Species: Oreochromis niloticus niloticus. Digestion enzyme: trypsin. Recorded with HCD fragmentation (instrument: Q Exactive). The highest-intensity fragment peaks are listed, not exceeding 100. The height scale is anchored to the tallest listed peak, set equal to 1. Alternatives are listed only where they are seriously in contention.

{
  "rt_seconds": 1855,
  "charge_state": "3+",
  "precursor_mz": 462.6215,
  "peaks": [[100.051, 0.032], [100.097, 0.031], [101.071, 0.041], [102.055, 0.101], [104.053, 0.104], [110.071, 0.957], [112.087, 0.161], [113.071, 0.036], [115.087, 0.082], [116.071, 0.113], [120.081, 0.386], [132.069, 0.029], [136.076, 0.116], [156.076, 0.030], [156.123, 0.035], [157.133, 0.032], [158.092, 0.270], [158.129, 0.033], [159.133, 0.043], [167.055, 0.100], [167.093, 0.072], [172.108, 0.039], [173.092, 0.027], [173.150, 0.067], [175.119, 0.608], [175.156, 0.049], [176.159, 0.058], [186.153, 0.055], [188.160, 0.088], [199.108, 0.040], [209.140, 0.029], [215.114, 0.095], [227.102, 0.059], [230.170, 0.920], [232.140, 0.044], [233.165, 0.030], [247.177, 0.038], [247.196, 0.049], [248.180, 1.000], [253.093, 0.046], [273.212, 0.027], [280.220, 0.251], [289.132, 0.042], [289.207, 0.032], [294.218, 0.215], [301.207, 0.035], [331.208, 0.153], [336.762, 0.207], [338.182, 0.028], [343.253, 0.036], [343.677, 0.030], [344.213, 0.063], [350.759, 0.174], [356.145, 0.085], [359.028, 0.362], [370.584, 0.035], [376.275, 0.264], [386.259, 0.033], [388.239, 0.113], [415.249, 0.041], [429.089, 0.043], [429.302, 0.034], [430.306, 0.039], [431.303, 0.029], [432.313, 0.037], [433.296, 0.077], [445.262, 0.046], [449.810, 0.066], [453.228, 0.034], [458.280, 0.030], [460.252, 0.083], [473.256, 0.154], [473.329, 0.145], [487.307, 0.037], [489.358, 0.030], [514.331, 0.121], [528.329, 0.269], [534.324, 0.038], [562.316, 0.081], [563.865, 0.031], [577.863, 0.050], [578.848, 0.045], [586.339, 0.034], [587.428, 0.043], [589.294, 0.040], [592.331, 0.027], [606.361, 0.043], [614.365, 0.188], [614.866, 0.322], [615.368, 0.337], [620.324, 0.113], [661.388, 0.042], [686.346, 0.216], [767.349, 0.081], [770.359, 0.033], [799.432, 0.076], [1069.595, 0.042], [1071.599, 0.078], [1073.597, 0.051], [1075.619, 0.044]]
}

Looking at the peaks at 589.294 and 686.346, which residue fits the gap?
The interval measures 97.052 and matches proline (P), residue mass 97.053.

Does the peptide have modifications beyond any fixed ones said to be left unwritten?
Yes - a TMT 6/10/11-plex tag on the N-terminus and a TMT 6/10/11-plex tag on K1.

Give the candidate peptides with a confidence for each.
(tmt)-K(tmt)LPEEVGR (99%)

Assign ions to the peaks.
imm(E)	102.055
imm(R-NH3)	112.087
y1-NH3	158.092
y1	175.119
y2-NH3	215.114
whole tag	230.170
y2	232.140
b1^2	294.218
y3	331.208
y6^2	343.677
b2^2	350.759
PEE internal	356.145
y4	460.252
b5^2	528.329
b6^2	577.863
b1	587.428
y5	589.294
y6	686.346
y7	799.432

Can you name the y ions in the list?
y1, y2, y3, y4, y5, y6 and y7.

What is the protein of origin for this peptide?
Spectrin beta chain (SPTBN1, I3JIG5), residues 1828 to 1835.